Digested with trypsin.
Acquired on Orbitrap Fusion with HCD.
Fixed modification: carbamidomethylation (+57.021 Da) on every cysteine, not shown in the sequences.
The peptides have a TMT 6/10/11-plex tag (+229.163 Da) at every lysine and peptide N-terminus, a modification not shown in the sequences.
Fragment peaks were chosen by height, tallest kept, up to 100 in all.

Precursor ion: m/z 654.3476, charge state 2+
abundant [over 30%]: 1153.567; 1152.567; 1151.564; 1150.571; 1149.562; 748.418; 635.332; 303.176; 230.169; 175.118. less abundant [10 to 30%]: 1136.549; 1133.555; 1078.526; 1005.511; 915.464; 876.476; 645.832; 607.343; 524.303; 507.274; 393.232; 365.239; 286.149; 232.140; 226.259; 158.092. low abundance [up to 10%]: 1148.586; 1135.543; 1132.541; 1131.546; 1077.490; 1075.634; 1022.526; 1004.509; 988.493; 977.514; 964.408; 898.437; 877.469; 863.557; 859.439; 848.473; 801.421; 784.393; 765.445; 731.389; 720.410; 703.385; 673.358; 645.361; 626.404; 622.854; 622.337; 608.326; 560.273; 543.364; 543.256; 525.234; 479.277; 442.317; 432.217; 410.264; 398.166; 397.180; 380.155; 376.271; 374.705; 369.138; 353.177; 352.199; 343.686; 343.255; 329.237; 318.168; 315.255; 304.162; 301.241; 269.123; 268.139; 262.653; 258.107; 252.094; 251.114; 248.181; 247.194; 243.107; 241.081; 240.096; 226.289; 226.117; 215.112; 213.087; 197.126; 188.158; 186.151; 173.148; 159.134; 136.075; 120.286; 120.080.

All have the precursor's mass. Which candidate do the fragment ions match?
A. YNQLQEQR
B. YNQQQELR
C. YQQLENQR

The answer is YNQLQEQR, option A.

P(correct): 99%
Explained peaks:
Y immonium 136.075
y1-NH3 158.092
y1 175.118
whole tag 230.169
y2-NH3 286.149
y2 303.176
a1 365.239
b1 393.232
y3 432.217
a2 479.277
b2 507.274
y4-NH3 543.256
y4 560.273
a3 607.343
b3 635.332
precursor-NH3²⁺ 645.832
y5 673.358
b4-NH3 731.389
b4 748.418
y6-NH3 784.393
y6 801.421
b5-NH3 859.439
b5 876.476
y7-NH3 898.437
y7 915.464
b6-NH3 988.493
b6 1005.511